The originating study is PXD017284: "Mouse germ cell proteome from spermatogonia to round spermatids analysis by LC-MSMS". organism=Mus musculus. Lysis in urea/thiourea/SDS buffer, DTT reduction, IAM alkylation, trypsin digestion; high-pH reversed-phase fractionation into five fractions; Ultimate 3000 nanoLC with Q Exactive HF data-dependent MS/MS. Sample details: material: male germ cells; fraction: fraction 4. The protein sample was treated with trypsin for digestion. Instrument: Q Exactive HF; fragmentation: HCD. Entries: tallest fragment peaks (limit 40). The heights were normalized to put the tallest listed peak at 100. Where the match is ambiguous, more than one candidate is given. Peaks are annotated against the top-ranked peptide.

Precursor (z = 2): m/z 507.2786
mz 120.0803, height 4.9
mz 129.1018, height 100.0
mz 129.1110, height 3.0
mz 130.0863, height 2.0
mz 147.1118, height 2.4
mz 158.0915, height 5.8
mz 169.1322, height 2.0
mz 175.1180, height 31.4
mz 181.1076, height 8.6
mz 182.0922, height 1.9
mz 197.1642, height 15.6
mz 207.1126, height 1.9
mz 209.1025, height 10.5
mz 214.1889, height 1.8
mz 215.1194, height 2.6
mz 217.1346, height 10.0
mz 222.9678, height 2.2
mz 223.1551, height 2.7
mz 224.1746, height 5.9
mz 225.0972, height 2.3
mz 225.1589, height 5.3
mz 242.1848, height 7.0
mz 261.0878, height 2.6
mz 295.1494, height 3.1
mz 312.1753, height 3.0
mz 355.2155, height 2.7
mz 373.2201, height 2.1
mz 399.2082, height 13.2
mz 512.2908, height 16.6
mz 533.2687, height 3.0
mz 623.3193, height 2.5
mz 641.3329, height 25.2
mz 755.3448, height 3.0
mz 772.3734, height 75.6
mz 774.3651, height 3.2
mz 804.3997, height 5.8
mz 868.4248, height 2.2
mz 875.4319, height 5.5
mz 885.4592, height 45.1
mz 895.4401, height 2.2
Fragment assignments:
m/z 175.12: y1 +R
m/z 312.18: y2 +H
m/z 399.21: y3 +S
m/z 512.29: y4 +L
m/z 641.33: y5 +E
m/z 772.37: y6 +M
m/z 885.46: y7 +L
m/z 242.18: b2 +KL
m/z 158.09: y1-17
m/z 295.15: y2-17
m/z 623.32: y5-18
m/z 755.34: y6-17
m/z 868.42: y7-17
m/z 224.17: b2-18
m/z 225.16: b2-17
m/z 355.22: b3-18
m/z 214.19: a2
m/z 225.10: internal-SH
m/z 261.09: internal-ME
Ranked matches:
* KLMELSHR - 99%
Elemental formula: C43H76N14O12S
Calculated mass: 1012.5488 Da
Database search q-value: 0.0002
From protein: Nuclear pore complex protein Nup54 (Nup54, Q8BTS4)
Taxon: Mus musculus
Neutral mass: 1012.543 Da
Stretches of unproven order: none